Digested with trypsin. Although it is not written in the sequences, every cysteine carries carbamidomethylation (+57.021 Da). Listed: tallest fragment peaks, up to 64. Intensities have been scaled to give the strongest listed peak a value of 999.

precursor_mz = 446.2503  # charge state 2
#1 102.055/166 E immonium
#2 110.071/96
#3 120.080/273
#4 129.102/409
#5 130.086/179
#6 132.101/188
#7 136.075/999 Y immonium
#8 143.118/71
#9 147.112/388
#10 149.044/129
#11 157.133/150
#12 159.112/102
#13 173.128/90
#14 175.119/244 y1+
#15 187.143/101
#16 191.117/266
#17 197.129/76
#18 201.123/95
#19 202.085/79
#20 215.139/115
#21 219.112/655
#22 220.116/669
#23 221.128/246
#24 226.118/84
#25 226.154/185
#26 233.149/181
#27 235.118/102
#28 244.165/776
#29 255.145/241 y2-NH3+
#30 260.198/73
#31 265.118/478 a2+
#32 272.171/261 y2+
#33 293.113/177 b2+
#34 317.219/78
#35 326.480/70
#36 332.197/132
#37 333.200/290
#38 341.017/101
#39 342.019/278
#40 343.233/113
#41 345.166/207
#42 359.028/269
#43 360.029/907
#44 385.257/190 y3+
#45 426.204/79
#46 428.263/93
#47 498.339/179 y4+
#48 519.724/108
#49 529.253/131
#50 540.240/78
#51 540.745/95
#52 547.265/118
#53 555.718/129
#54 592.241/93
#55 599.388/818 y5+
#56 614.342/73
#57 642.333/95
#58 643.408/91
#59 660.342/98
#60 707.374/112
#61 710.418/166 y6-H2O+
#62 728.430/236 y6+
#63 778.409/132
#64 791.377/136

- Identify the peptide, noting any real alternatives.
  YETLLPR (firm)